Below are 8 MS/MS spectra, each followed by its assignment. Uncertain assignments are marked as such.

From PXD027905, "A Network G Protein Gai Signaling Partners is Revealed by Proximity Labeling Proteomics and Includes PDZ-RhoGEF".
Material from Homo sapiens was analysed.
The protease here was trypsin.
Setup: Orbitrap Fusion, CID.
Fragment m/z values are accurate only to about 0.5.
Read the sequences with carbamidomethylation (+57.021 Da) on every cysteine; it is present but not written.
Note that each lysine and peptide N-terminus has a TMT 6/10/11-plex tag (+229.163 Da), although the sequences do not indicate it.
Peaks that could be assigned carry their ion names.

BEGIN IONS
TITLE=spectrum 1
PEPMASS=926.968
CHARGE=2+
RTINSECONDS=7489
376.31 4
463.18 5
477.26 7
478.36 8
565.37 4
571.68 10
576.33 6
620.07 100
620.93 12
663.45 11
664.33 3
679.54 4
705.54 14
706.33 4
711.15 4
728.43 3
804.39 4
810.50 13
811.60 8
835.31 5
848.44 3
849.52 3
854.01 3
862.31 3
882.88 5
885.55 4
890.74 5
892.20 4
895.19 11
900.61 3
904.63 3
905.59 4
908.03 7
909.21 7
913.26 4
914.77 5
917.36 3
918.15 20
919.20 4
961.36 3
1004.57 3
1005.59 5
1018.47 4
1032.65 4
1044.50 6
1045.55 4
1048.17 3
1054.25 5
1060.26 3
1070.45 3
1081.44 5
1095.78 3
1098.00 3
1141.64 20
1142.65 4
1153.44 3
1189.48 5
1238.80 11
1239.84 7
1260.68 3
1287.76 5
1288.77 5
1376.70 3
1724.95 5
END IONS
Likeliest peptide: no confident match
Neutral mass: 1851.921 Da

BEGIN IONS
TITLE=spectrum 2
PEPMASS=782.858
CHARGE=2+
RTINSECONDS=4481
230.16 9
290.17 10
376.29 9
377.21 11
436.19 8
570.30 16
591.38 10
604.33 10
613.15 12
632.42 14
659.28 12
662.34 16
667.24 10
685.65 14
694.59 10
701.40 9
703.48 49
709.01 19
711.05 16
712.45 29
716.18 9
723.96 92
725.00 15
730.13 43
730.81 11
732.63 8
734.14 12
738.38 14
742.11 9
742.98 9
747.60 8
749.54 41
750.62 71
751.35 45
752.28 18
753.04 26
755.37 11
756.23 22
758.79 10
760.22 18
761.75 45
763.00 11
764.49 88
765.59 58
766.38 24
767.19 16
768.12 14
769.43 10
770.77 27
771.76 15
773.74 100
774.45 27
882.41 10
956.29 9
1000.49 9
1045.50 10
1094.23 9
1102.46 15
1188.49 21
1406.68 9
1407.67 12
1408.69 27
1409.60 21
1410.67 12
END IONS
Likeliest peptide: not identified
Neutral mass: 1563.701 Da

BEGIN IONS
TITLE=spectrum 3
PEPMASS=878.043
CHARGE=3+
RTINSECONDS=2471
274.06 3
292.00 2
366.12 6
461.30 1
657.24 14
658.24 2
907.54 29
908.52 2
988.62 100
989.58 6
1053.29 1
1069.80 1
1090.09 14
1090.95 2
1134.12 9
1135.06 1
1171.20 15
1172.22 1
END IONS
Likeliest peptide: unknown
Neutral mass: 2631.107 Da

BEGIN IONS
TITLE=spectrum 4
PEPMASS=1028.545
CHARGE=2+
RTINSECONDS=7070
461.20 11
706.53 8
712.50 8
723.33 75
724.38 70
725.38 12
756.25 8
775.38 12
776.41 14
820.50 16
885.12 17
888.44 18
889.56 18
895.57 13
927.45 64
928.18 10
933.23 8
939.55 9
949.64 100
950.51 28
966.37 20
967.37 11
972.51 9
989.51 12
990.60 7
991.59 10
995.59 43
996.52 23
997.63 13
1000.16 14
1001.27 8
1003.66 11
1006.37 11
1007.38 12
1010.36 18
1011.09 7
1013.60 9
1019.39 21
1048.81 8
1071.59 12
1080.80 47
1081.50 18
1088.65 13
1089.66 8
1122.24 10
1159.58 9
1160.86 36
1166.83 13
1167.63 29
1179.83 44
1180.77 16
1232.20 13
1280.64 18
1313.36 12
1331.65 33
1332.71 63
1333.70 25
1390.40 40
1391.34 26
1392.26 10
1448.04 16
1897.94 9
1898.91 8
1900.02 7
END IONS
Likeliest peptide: no confident match
Neutral mass: 2055.075 Da

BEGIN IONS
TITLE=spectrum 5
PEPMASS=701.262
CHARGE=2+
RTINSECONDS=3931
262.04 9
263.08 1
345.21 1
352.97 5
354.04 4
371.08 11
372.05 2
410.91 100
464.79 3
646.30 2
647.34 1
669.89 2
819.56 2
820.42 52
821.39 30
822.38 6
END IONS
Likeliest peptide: unidentified
Neutral mass: 1400.509 Da

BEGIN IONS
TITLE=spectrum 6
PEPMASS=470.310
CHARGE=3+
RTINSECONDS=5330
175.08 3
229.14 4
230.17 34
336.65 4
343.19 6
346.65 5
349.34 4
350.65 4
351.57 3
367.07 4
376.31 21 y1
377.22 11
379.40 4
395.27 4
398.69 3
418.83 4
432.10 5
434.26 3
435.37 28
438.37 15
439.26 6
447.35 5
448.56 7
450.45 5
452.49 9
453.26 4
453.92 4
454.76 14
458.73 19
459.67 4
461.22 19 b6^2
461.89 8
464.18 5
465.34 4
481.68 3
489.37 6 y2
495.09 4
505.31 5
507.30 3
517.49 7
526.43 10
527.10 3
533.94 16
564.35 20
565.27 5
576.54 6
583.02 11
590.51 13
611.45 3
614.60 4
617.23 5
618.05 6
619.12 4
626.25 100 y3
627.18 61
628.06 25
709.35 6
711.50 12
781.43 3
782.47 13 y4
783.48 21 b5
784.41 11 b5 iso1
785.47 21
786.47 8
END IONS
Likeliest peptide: GNLLRHIK, 60%; alternatively none of these, 40%
Neutral mass: 1407.908 Da

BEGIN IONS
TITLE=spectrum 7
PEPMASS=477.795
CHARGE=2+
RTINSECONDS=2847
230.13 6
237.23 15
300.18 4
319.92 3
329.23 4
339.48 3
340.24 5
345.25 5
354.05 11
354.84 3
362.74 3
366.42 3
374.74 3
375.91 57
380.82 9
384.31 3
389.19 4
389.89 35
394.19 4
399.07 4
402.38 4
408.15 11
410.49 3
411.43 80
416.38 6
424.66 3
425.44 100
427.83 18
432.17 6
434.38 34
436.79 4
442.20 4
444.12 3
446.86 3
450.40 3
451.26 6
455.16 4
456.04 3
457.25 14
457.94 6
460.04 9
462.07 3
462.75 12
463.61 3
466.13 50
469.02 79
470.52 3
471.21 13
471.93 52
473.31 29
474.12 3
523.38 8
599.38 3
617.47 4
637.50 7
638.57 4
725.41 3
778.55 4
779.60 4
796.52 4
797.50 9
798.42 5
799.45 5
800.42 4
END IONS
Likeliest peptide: unknown
Neutral mass: 953.575 Da

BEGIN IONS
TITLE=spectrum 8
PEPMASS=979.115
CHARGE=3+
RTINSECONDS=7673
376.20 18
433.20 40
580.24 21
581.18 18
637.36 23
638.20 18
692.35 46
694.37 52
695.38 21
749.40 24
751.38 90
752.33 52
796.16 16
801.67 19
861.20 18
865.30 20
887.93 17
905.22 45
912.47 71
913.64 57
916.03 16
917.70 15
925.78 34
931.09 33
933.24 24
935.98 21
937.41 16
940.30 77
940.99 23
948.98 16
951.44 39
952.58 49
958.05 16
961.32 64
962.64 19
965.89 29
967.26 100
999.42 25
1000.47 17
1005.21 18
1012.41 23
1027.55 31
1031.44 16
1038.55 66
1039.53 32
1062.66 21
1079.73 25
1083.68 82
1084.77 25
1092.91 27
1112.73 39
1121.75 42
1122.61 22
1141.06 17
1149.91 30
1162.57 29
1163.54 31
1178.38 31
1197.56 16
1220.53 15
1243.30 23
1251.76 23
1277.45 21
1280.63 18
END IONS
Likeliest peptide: no peptide assigned
Neutral mass: 2934.323 Da